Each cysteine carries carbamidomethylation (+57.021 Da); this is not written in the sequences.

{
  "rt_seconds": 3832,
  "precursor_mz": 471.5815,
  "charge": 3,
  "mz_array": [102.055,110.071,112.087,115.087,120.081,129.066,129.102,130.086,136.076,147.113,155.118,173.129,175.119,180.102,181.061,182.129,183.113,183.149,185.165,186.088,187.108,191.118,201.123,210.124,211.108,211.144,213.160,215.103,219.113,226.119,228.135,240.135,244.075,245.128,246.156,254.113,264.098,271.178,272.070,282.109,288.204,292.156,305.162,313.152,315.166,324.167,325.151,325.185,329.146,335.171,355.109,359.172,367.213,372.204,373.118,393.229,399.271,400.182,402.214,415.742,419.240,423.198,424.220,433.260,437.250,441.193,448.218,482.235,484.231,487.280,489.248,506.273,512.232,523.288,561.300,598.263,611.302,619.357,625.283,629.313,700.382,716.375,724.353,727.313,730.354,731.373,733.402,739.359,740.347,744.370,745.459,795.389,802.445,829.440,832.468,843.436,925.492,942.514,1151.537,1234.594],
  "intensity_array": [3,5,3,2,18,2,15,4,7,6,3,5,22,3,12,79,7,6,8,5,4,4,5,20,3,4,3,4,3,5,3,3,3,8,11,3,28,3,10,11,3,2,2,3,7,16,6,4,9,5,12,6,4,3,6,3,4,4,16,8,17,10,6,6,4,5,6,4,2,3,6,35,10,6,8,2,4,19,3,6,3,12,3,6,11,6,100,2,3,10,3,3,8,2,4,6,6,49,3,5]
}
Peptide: HVGM(+15.99)AVAGLISDAR, probable, 90%
PTMs: oxidation on M4
Chemical formula: C59H101N19O19S
Monoisotopic mass: 1411.7242 Da
Mass error: -1.1 ppm
Matched intensity: 9%
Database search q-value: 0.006
Observed mass: 1411.723 Da
Fragment ions: 175.119 [y1], 246.156 [y2], 448.218 [y4], 561.300 [y5], 802.445 [y8], 441.193 [b4], 512.232 [b5], 611.302 [b6], 739.359 [b8], 110.071 [imm. H], 112.087 [imm. R-NH3]

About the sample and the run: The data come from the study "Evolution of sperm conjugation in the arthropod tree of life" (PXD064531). The sample: organism: Cuerna striata; material: spermatostyles (pooled from several males); extract: SDS-PAGE gel slice, in-gel tryptic digest; fraction: gel slice 3. Proteins were cut into peptides with trypsin. Spectrometer: Orbitrap Fusion Lumos.